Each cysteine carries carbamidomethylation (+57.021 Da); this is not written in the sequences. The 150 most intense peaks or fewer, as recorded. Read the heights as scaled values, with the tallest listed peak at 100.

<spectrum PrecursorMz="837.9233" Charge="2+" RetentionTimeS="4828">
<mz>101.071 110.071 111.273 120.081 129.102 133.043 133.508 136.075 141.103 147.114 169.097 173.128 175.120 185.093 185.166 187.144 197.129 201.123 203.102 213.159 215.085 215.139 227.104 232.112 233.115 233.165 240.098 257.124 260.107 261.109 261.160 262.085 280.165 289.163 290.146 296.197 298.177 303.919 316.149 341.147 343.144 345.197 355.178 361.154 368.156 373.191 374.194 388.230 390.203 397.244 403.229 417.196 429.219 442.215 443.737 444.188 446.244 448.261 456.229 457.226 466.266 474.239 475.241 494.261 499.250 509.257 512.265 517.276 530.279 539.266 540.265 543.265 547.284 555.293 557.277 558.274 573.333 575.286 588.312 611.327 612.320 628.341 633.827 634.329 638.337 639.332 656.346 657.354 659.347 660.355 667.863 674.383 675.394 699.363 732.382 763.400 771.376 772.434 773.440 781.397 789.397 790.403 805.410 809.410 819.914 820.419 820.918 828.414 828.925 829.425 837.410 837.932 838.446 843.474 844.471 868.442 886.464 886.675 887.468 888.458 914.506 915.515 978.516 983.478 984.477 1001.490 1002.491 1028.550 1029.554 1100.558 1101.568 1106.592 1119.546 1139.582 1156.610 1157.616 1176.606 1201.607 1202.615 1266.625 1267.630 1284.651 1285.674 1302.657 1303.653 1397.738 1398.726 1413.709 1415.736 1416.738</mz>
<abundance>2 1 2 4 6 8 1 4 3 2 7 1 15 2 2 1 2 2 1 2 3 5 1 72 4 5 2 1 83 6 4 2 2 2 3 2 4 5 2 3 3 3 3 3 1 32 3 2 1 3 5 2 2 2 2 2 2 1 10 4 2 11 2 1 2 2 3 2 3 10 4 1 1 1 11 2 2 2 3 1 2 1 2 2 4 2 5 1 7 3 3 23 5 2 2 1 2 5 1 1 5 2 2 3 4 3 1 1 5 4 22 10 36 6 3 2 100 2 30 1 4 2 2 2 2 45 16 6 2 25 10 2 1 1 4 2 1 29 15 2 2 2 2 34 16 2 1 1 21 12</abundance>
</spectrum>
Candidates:
* CVLTTVDPDTGIIDR, 99%
Formula: C70H119N19O26S; Share of listed intensity explained: 69%; Bond coverage: 11 of 14; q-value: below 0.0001; From protein: Mitochondrial amidoxime reducing component 2 (Mtarc2, Q922Q1); Neutral mass: 1673.832 Da; Order not shown by the fragments: C1-V2, P8-D9, G11-I12
Ion assignments: 886.464 is y8; 260.107 is b2; 232.112 is a2; 1001.490 is y9; 1302.657 is y12; 373.191 is b3; 887.468 is y8 isotope; 1201.607 is y11; 1100.558 is y10; 674.383 is y6; 1415.736 is y13; 1303.653 is y12 isotope; 1002.491 is y9 isotope; 175.120 is y1; 1202.615 is y11 isotope; 1416.738 is y13 isotope; 474.239 is b4; 557.277 is b5-H2O; 1101.568 is y10 isotope; 456.229 is b4-H2O; 133.043 is a1; 261.109 is b2 isotope; 215.139 is int(LT); 828.925 is p-H2O++; 403.229 is y3; 656.346 is b6-H2O; 233.115 is a2 isotope; 829.425 is p-H2O++ isotope; 374.194 is b3 isotope; 345.197 is a3; 290.146 is y2; 355.178 is b3-H2O; 1284.651 is y12-H2O; 185.093 is int(TT-H2O); 699.363 is y13-H2O++; 213.159 is int(VL); 573.333 is y5; 575.286 is b5; 446.244 is a4; 201.123 is int(TV); 1397.738 is y13-H2O; 417.196 is int(TTVD); 475.241 is b4 isotope; 771.376 is b7-H2O; 443.737 is y8++; 197.129 is int(LT-H2O); 185.166 is int(VL-CO); 984.477 is y9-H2O isotope; 316.149 is int(TVD); 983.478 is y9-H2O; 203.102 is int(TT); 187.144 is int(LT-CO); 173.128 is int(TV-CO); 657.354 is b6-H2O isotope
Probably mixed in: FLEQQNAALAAEVNR [z=2] - 261.160 is b2; 289.163 is y2; 388.230 is y3; 390.203 is b3; 517.276 is y4; 588.312 is y5; 659.347 is y6; 772.434 is y7; 843.474 is y8; 914.506 is y9; 1028.550 is y10; 1156.610 is y11; 1413.709 is y13

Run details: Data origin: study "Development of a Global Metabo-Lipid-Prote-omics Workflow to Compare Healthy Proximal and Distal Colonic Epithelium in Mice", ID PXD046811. Source organism: Mus musculus. Conditions of this sample: genotype: wild type; health: healthy. Protease: trypsin. Setup: Q Exactive HF-X, HCD.